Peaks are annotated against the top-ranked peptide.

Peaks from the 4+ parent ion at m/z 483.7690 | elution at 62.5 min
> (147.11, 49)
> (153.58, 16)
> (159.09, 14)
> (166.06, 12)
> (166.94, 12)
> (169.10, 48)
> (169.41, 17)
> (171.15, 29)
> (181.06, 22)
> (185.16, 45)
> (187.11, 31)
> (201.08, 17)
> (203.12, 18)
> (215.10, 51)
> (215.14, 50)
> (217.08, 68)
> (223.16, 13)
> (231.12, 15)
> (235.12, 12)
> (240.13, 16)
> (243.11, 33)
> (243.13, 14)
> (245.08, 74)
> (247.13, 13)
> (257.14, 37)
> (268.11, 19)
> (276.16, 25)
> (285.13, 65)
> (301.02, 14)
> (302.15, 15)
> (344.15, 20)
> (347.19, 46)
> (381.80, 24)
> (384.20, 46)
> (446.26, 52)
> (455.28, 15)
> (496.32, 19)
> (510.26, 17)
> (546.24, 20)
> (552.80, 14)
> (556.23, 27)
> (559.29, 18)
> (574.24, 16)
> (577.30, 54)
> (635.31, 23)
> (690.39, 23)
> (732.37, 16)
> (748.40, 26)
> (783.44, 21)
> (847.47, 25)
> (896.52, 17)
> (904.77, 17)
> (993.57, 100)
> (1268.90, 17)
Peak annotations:
y1+ 147.11
a2+ 187.11
b2+ 215.10
b3+ 344.15
int. VFH 384.20
y4+ 496.32
int. PLGTEH 635.31
y7+ 783.44
y8+ 896.52
y9+ 993.57
Peptide call: VDEIVVFHPLGTEHLVK
Confidence in the match: good
Modifications: none; Elemental formula: C90H142N22O25; Calculated mass: 1931.0516 Da; Share of listed intensity explained: 24%; From protein: Chaperone protein ClpB (clpB, A0A0K2GCG7)

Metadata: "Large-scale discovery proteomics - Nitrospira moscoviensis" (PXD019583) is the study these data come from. The sample analysed here came from Nitrospira moscoviensis. Experimental condition: run type: fraction series; strain: M-1; genome: NZ_CP011801.1; material: cells; medium: NOB mineral salts medium with nitrite; setting: membrane bioreactor, steady state; extract: soluble protein fraction, high pH reversed-phase fractionated; fraction: high pH fraction 8. The proteins were cleaved with trypsin. Data were collected on Q Exactive.